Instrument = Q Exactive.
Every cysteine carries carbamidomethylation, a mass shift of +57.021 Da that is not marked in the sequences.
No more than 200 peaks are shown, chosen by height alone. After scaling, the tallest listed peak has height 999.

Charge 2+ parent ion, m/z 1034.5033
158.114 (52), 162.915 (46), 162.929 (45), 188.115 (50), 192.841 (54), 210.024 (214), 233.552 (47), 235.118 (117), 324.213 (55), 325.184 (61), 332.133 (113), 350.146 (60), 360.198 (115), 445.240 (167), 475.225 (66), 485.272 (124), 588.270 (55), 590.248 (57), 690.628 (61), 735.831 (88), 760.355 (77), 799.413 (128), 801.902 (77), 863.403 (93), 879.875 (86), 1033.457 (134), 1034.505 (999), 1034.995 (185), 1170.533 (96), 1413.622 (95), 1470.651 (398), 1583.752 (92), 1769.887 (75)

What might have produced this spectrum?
{"ITQAAIGGWHCLAVDDQGR": 0.99}

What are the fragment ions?
325.184 [b(3)-H2O]; 360.198 [y(3)]; 475.225 [y(4)]; 485.272 [b(5)]; 590.248 [y(5)]; 735.831 [y(13)++]; 760.355 [y(7)]; 863.403 [y(16)++]; 1034.505 [parent++]; 1034.995 [parent++ M+1]; 1170.533 [y(10)]; 1413.622 [y(12)]; 1470.651 [y(13)]; 1583.752 [y(14)]

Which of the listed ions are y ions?
y3, y4, y5, y7, y10, y12, y13, y14 and y16.

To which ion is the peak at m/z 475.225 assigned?
The ion at m/z 475.225 is y(4), corresponding to the last 4 residues (DQGR), charge 1+.

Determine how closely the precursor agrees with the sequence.
Calc. m/z 1034.5051, error -1.7 ppm.